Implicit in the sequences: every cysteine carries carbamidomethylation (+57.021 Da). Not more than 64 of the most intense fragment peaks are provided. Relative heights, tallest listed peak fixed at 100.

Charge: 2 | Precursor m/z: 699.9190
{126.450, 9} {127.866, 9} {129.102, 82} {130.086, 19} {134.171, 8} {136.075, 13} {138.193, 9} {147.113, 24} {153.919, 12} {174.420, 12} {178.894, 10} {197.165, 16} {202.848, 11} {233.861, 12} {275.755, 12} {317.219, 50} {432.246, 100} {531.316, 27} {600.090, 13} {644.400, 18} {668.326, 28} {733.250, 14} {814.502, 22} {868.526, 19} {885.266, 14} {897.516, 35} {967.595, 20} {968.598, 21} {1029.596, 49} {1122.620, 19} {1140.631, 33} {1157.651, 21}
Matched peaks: 129.10 y1-H2O, 130.09 y1-NH3, 147.11 y1, 317.22 y3, 432.25 y4, 531.32 y5, 644.40 y6, 814.50 y8, 868.53 b8, 967.60 b9, 968.60 b9 iso1, 1029.60 y10, 1122.62 b11-NH3, 1140.63 y11-NH3, 1157.65 y11
Best candidate: KIQSQGLLVN(deam)GLK (0.99)
Modifications: deamidation on N10 | Molecular formula: C62H111N17O19 | Calculated monoisotopic mass: 1397.8242 Da | Precursor error: -0.5 ppm | Intensity explained: 69% | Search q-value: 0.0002 | Stretches of unproven order: K1-I2, S4-Q5, G6-L7, G11-L12

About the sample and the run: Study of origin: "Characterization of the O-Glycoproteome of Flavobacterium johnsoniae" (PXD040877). Organism of origin: Flavobacterium johnsoniae UW101. The digest was prepared with trypsin. Mass spectrometer: Orbitrap Fusion Lumos.